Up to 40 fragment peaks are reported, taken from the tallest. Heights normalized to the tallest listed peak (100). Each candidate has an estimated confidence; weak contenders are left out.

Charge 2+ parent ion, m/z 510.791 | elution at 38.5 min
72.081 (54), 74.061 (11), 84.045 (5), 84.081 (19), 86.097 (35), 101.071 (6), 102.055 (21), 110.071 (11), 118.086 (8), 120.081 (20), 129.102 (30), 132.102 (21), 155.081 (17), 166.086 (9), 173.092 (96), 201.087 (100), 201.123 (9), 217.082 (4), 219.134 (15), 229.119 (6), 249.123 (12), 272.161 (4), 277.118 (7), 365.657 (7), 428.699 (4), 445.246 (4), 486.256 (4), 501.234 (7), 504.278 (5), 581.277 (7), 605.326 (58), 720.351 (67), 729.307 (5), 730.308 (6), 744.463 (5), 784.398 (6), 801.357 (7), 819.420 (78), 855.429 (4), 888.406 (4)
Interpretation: FEEKVKQL
Reliability: 75%
Neutral mass: 1019.567 Da
Peak assignments:
72.081 54 imm V
74.061 11 none
84.045 5 imm E-H2O
84.081 19 imm K-NH3
86.097 35 imm L/I
101.071 6 imm Q
102.055 21 imm E
110.071 11 none
118.086 8 none
120.081 20 imm F
129.102 30 none
132.102 21 y1
155.081 17 none
166.086 9 none
173.092 96 none
201.087 100 none
201.123 9 none
217.082 4 none
219.134 15 none
229.119 6 none
249.123 12 a2
272.161 4 none
277.118 7 b2
365.657 7 none
428.699 4 none
445.246 4 b7²⁺
486.256 4 none
501.234 7 none
504.278 5 none
581.277 7 none
605.326 58 none
720.351 67 none
729.307 5 none
730.308 6 none
744.463 5 y6
784.398 6 none
801.357 7 none
819.420 78 none
855.429 4 none
888.406 4 none

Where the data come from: organism=Homo sapiens. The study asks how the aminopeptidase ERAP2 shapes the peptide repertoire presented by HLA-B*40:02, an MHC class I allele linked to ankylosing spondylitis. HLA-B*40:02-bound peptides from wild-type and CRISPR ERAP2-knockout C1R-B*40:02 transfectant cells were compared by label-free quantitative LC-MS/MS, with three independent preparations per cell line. The sample: strain: HMy2.C1R transfected with HLA-B*40:02; material: B lymphoblastoid cells; extract: HLA class I-bound peptides (W6/32 immunoaffinity, acid elution). No protease was used to prepare these peptides. Instrument: Q Exactive; fragmentation: HCD.